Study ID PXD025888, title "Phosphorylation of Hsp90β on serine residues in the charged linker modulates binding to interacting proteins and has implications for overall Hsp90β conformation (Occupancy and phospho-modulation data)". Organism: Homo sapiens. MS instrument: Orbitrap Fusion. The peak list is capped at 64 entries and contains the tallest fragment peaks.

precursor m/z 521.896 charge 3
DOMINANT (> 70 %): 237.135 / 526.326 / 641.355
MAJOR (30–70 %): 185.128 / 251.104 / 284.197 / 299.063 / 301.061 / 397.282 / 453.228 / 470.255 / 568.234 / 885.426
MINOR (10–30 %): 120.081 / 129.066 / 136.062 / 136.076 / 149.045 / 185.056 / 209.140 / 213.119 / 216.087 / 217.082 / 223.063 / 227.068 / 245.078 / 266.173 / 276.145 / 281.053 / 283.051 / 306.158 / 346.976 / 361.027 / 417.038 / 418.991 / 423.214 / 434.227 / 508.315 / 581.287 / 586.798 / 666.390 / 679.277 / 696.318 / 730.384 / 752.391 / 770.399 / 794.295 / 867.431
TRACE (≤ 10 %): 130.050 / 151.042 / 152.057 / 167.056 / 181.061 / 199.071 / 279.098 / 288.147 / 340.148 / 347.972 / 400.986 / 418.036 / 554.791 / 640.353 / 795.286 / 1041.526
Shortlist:
1) HVS[Phospho]FQDEDEIVR[Label:13C(6)15N(4)] - 99%
Modified residues: phosphorylation on S3 and a heavy SILAC label on R12
Calculated monoisotopic mass: 1562.6642 Da
Explained intensity: 53%
Backbone bonds with an ion: 8 of 11
Protein: Sprouty-related, EVH1 domain-containing protein 1 (SPRED1, Q7Z699)
Residues: 236-247
What each peak is: 120.081 imm. F, 185.128 y1, 209.140 a2, 217.082 internal DE-CO, 227.068 internal DE-H2O, 237.135 b2, 245.078 internal DE, 284.197 y2, 306.158 b3-H3PO4, 397.282 y3, 453.228 b4-H3PO4, 508.315 y4-H2O, 526.326 y4, 581.287 b5-H3PO4, 641.355 y5, 696.318 b6-H3PO4, 752.391 y6-H2O, 770.399 y6, 794.295 b6, 795.286 b6 13C, 885.426 y7